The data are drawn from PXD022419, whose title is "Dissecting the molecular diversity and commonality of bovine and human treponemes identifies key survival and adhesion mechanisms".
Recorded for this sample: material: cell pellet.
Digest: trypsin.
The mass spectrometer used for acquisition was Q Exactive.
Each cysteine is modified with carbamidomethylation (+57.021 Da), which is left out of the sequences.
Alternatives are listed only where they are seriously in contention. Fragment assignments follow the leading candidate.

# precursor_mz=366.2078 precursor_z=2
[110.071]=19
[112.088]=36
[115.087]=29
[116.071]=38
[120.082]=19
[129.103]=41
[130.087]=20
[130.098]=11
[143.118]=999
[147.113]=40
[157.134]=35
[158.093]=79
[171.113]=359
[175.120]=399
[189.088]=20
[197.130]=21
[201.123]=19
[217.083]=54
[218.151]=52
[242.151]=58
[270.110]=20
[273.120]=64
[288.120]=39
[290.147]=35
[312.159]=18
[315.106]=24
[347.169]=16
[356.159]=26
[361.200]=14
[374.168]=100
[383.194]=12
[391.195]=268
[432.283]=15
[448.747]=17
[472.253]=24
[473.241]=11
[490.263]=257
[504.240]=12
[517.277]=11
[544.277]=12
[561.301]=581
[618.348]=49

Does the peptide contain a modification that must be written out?
Modifications to report: none.

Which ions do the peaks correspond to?
* 175.120 = y(1) +R
* 290.147 = y(2) +D
* 391.195 = y(3) +T
* 490.263 = y(4) +V
* 561.301 = y(5) +A
* 171.113 = b(2) +GL
* 242.151 = b(3) +A
* 158.093 = y(1)-NH3
* 273.120 = y(2)-NH3
* 374.168 = y(3)-NH3
* 472.253 = y(4)-H2O
* 473.241 = y(4)-NH3
* 544.277 = y(5)-NH3
* 143.118 = a(2)
* 189.088 = int(TD-CO)
* 201.123 = int(VT)
* 217.083 = int(TD)
* 112.088 = immonium R-NH3

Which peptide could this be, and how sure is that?
GLAVTDR 99%